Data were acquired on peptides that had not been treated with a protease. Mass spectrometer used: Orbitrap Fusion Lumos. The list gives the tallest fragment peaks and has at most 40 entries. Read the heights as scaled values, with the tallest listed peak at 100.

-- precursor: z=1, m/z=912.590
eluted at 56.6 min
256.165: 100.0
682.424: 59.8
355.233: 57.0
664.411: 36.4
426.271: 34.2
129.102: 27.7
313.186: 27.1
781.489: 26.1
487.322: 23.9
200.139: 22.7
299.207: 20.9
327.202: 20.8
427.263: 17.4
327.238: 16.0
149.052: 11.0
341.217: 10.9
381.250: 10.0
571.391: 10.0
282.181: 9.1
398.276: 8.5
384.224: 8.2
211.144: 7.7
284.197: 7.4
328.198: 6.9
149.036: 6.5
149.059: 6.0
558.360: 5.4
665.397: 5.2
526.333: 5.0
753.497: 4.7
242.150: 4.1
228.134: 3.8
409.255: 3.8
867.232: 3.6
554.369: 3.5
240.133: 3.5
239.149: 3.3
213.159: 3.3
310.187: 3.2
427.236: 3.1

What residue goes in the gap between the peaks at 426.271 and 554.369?
For a gap of 128.098, the match is lysine (K), with residue mass 128.095.

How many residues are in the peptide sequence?
Number of residues: 9.

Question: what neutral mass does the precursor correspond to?
911.583 Da, found by subtracting 1.00728 from the m/z and multiplying the difference by 1.

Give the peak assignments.
487.32 → y4
558.36 → y5 +A
256.17 → b3 +AAI
355.23 → b4 +V
426.27 → b5 +A
554.37 → b6 +K
682.42 → b7 +Q
781.49 → b8 +V
213.16 → y2-H2O
341.22 → y3-H2O
664.41 → b7-H2O
665.40 → b7-NH3
327.24 → a4
398.28 → a5
753.50 → a8
200.14 → internal-AK
228.13 → internal-QV
284.20 → internal-AIV
299.21 → internal-VAK
328.20 → internal-AKQ
427.26 → internal-VAKQ

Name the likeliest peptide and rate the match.
AAIVAKQVL, probability 0.99